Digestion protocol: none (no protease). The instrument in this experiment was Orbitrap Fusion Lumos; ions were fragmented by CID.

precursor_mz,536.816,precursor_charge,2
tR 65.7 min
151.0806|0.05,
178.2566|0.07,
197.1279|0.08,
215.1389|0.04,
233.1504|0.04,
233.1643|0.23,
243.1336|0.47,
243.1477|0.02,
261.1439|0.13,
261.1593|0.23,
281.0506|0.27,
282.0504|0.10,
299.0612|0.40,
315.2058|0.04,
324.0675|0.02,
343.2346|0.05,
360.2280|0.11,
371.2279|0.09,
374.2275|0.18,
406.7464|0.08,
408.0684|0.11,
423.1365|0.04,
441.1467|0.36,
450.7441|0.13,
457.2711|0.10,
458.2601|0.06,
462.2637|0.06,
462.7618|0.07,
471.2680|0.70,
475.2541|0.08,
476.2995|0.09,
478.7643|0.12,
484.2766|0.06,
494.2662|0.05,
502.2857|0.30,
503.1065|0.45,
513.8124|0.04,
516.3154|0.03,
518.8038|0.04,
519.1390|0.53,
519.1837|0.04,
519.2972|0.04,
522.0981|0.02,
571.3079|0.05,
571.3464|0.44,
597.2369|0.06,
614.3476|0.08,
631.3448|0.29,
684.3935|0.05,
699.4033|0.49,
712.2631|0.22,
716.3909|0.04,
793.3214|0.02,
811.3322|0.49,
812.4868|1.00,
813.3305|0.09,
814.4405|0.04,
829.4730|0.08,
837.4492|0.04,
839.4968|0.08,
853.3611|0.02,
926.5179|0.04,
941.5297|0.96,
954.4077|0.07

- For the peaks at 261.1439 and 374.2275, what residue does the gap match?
  For a gap of 113.0836, the match is leucine or isoleucine (L/I), with residue mass 113.0841.

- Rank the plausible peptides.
  KLTDIQIEL
How sure: 98%
Could also be: none

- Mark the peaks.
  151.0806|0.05 unassigned,
178.2566|0.07 unassigned,
197.1279|0.08 int. LT-H2O,
215.1389|0.04 int. LT,
233.1504|0.04 unassigned,
233.1643|0.23 unassigned,
243.1336|0.47 y2-H2O,
243.1477|0.02 unassigned,
261.1439|0.13 y2,
261.1593|0.23 unassigned,
281.0506|0.27 unassigned,
282.0504|0.10 unassigned,
299.0612|0.40 unassigned,
315.2058|0.04 unassigned,
324.0675|0.02 unassigned,
343.2346|0.05 b3,
360.2280|0.11 unassigned,
371.2279|0.09 unassigned,
374.2275|0.18 y3,
406.7464|0.08 b7^2+,
408.0684|0.11 unassigned,
423.1365|0.04 unassigned,
441.1467|0.36 unassigned,
450.7441|0.13 unassigned,
457.2711|0.10 unassigned,
458.2601|0.06 b4,
462.2637|0.06 b8-H2O^2+,
462.7618|0.07 b8-H2O^2+ isotope,
471.2680|0.70 b8^2+,
475.2541|0.08 unassigned,
476.2995|0.09 unassigned,
478.7643|0.12 unassigned,
484.2766|0.06 y4-H2O,
494.2662|0.05 unassigned,
502.2857|0.30 y4,
503.1065|0.45 unassigned,
513.8124|0.04 unassigned,
516.3154|0.03 unassigned,
518.8038|0.04 unassigned,
519.1390|0.53 unassigned,
519.1837|0.04 unassigned,
519.2972|0.04 unassigned,
522.0981|0.02 unassigned,
571.3079|0.05 unassigned,
571.3464|0.44 b5,
597.2369|0.06 unassigned,
614.3476|0.08 unassigned,
631.3448|0.29 unassigned,
684.3935|0.05 unassigned,
699.4033|0.49 b6,
712.2631|0.22 unassigned,
716.3909|0.04 unassigned,
793.3214|0.02 unassigned,
811.3322|0.49 unassigned,
812.4868|1.00 b7,
813.3305|0.09 unassigned,
814.4405|0.04 unassigned,
829.4730|0.08 unassigned,
837.4492|0.04 unassigned,
839.4968|0.08 unassigned,
853.3611|0.02 unassigned,
926.5179|0.04 y8-H2O,
941.5297|0.96 b8,
954.4077|0.07 unassigned

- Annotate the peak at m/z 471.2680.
  m/z 471.2680 is b8^2+: the first 8 residues (KLTDIQIE), charge 2+.

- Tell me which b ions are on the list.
  b3, b4, b5, b6, b7 and b8.

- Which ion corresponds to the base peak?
  The peak at m/z 812.4868 is b7: the first 7 residues (KLTDIQI), charge 1+.

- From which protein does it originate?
  Janus kinase and microtubule-interacting protein 2 (JAKMIP2, Q96AA8), residues 29 to 37; it is shared, with other genes numbering 1.